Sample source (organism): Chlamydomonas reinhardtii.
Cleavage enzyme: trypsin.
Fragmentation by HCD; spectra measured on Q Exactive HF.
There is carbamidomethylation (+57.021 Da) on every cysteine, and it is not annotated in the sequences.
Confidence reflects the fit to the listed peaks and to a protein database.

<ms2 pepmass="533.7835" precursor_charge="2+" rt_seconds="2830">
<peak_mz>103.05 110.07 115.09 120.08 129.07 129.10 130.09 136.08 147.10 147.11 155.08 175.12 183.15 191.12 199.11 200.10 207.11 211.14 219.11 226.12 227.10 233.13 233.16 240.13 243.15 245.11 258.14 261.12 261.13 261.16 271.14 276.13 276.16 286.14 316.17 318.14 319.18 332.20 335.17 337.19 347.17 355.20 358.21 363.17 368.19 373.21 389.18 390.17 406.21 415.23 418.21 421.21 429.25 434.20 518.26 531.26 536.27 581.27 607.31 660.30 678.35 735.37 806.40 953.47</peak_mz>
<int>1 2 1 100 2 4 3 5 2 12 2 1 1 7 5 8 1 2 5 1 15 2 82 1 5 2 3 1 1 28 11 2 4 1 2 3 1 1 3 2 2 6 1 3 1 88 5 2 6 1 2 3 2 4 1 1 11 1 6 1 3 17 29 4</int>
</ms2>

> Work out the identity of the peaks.
147.11 (y1 +K); 373.21 (y3 +PE); 536.27 (y4 +Y); 607.31 (y5 +A); 678.35 (y6 +A); 735.37 (y7 +G); 806.40 (y8 +A); 953.47 (y9 +F); 261.16 (b2 +LF); 332.20 (b3 +A); 129.10 (y1-H2O); 130.09 (y1-NH3); 258.14 (y2-H2O); 355.20 (y3-H2O); 518.26 (y4-H2O); 243.15 (b2-H2O); 233.16 (a2); 129.07 (AG internal); 191.12 (FA-CO internal); 199.11 (PE-CO internal); 200.10 (AGA internal); 219.11 (FA internal); 227.10 (PE internal); 271.14 (AGAA internal); 276.13 (FAG internal); 347.17 (FAGA internal); 363.17 (GAAY internal); 390.17 (YPE internal); 120.08 (F immonium); 136.08 (Y immonium)

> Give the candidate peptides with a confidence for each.
LFAGAAYPEK (confident)

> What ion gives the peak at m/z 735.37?
The m/z 735.37 peak is y7, meaning the last 7 residues (GAAYPEK), charge 1+.

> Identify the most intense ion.
The peak at m/z 120.08 comes from F immonium, that is, the immonium ion of phenylalanine.

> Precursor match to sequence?
+2.8 ppm, based on a calculated m/z of 533.7820.